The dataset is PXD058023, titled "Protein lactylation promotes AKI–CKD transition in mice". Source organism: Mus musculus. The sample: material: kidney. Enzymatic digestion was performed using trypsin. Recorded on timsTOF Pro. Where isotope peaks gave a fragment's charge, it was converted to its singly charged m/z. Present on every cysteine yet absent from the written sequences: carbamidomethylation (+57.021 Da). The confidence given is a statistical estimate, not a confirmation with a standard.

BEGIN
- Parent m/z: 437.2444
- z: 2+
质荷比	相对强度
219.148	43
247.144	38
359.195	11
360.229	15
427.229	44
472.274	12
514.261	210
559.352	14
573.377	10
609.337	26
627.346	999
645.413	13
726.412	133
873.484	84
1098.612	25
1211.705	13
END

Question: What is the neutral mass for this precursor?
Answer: Mass (neutral) 872.474 Da, computed as (m/z − 1.00728) × 2.

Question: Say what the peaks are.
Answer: 427.229 [y3 +K[hydroxyisobutyryl]GH], 514.261 [y4 +S], 627.346 [y5 +L], 726.412 [y6 +V], 247.144 [b2 +FV], 360.229 [b3 +L], 609.337 [y5-H2O], 219.148 [a2], 873.484 [precursor], 359.195 [int SK[hydroxyisobutyryl]G], 472.274 [int LSK[hydroxyisobutyryl]G]

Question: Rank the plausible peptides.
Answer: FVLSK[hydroxyisobutyryl]GH, probable